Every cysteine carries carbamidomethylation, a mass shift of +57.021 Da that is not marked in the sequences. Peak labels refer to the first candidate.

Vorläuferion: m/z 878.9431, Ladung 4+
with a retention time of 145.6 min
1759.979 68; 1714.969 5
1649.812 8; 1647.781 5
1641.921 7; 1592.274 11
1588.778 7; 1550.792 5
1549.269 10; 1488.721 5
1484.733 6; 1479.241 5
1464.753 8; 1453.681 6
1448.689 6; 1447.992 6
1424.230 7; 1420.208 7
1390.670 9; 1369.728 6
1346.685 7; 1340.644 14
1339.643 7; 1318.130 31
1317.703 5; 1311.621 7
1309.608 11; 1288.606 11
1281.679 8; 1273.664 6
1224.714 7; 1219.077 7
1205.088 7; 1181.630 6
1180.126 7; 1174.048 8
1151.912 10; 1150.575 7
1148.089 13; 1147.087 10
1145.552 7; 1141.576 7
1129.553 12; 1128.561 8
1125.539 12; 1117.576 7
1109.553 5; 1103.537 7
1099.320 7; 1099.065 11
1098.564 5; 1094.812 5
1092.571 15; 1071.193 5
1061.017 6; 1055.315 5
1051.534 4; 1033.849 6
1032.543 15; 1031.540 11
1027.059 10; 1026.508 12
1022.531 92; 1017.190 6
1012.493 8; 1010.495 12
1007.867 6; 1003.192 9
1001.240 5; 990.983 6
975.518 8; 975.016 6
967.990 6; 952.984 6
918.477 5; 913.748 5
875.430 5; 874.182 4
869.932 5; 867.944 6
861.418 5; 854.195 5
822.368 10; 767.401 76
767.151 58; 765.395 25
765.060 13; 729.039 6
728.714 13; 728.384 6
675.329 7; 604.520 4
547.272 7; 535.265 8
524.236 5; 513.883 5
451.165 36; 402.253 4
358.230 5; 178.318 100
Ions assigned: 547.272 is c5, 675.329 is c6, 822.368 is c7, 918.477 is y16²⁺, 952.984 is c16²⁺, 1010.495 is c17²⁺, 1031.540 is z18²⁺, 1061.017 is c18²⁺, 1071.193 is z27³⁺, 1125.539 is c19²⁺, 1128.561 is c29³⁺, 1180.126 is z21²⁺, 1339.643 is c22²⁺, 1346.685 is z23²⁺, 1420.208 is z24²⁺, 1592.274 is c27²⁺
Best candidate: ATLDEQM(ox)FWIPSNKPLDTEWLETVPAHLSK (confidence 90%)
Molecular formula: C160H242N38O49S | Monoisotopic mass: 3511.7334 Da | Share of listed intensity explained: 11% | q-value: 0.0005 | Neutral mass: 3511.743 Da | Residues the ladder does not order: A1-L3, D4-E5, F8-W9, I10-S12, N13-K14, P15-L16, W20-E22, T23-H27, L28-S29

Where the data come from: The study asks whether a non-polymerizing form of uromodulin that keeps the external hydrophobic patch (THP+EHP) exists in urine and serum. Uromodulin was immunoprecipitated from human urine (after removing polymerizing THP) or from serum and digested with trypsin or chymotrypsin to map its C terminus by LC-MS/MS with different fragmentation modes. Conditions of this sample: organism: Homo sapiens; method: Orbitrap Fusion Lumos, trypsin digest, EThcD. enzyme=trypsin. Precursor fragmentation: EThcD.